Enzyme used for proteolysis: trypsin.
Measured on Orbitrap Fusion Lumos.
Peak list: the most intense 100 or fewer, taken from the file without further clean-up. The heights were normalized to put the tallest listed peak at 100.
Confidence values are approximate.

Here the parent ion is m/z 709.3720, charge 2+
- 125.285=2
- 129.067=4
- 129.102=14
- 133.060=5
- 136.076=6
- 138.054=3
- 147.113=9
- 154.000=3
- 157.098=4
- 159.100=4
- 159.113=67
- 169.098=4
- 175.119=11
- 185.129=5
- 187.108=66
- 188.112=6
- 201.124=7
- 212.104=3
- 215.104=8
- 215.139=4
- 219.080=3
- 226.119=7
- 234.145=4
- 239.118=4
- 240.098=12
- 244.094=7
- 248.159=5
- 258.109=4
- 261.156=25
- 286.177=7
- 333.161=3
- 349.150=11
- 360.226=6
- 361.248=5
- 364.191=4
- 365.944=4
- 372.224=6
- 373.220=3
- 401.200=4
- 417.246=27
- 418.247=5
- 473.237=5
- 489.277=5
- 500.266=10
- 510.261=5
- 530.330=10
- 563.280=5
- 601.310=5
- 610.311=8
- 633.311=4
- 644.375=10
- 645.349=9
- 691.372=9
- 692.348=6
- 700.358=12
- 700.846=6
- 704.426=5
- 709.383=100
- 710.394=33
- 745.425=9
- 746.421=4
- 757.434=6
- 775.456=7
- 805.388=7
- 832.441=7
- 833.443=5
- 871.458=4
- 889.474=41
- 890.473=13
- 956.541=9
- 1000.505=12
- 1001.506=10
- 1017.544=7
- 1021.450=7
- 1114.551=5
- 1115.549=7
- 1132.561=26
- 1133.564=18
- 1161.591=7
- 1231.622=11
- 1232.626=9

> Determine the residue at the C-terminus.
Lysine, K.

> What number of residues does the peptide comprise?
It contains 14 residues.

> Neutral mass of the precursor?
1416.729 Da, found by subtracting 1.00728 from the m/z and multiplying the difference by 2.

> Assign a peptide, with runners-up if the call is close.
SVVDQGSTNLGVNK
Confidence: high, 99%

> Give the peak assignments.
y1 = 147.113; y2 = 261.156; y3 = 360.226; y4 = 417.246; y5 = 530.330; y6 = 644.375; y7 = 745.425; y7^2 = 373.220; y9 = 889.474; y10 = 1017.544; y11 = 1132.561; y12 = 1231.622; b2 = 187.108; b3 = 286.177; b4 = 401.200; y1-H2O = 129.102; y9-H2O = 871.458; y10-NH3 = 1000.505; y10-H2O^2 = 500.266; y11-H2O = 1114.551; y11-NH3 = 1115.549; b2-H2O = 169.098; a2 = 159.113; parent-H2O^2 = 700.358; parent-NH3^2 = 700.846; int GV = 157.098; int VD = 215.104; int DQ = 244.094; b2 isotope = 188.112; y4 isotope = 418.247; y9 isotope = 890.473; y10-NH3 isotope = 1001.506; y11 isotope = 1133.564; y12 isotope = 1232.626